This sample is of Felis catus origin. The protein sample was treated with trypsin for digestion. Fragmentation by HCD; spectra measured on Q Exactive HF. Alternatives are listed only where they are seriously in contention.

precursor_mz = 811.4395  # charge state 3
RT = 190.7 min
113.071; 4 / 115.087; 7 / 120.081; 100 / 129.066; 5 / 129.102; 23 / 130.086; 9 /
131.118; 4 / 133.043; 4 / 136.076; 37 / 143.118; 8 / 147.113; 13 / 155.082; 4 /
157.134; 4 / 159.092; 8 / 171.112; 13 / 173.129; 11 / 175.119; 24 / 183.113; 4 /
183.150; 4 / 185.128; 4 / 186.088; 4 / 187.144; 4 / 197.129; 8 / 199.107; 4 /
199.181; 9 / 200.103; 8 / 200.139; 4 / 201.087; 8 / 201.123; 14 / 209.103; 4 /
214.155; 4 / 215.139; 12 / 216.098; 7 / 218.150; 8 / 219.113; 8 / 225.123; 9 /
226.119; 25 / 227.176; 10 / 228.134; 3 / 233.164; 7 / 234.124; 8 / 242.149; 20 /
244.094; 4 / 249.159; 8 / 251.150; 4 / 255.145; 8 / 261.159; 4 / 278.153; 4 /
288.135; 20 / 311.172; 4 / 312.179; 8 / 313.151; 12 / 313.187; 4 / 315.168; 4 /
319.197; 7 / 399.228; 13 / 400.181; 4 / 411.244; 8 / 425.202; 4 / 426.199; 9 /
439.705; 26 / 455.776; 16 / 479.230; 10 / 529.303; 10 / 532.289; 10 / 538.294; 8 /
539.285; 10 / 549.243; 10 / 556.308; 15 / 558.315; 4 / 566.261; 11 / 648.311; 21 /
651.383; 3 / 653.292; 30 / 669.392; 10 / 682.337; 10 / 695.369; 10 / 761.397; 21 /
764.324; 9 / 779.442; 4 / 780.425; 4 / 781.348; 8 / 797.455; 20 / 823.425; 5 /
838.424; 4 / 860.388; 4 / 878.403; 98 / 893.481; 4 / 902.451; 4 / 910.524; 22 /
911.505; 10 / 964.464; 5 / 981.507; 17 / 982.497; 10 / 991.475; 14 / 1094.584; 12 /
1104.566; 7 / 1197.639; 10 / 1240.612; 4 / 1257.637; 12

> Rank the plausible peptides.
IQGSGILQLFASLLIPQSSC(+57.02)TAK, very strong, 99%

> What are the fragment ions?
immonium F = 120.08; y8 = 878.40; y6 = 653.29; y8 2+ = 439.71; int. PQ = 226.12; y1-H2O = 129.10; b9 = 910.52; b2 = 242.15; b8 = 797.46; b6 = 556.31; y2-NH3 = 201.12; y9 = 991.48; int. GI = 171.11; y1 = 147.11; int. PQS = 313.15; y5 = 566.26; b6-NH3 = 539.29; b7 = 669.39; y4 = 479.23; int. IL = 227.18; b5-NH3 = 426.20; y7-NH3 = 764.32; y1-NH3 = 130.09; b2-NH3 = 225.12; int. IL-CO = 199.18; b6-H2O = 538.29; y7 = 781.35; int. GI-CO = 143.12; y2 = 218.15; int. FA = 219.11; int. QS = 216.10; y3 = 319.20; int. LF-CO = 233.16; y10 = 1104.57; b8-H2O = 779.44; y8-H2O = 860.39; int. PQSS = 400.18; int. GSGI = 315.17; b8-NH3 = 780.43; immonium C(cam) = 133.04; int. LF = 261.16; a2 = 214.16; y2-H2O = 200.14; int. QG = 186.09; b7-H2O = 651.38

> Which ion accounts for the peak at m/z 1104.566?
The ion y10 gives the peak at m/z 1104.566; it corresponds to the last 10 residues (LIPQSSCTAK), charge 1+.

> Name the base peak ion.
The peak at m/z 120.081 comes from immonium F, that is, the immonium ion of phenylalanine.

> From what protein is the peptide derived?
Rap1 GTPase-GDP dissociation stimulator 1 (RAP1GDS1, A0ABI7Y9G1), residues 45 to 67.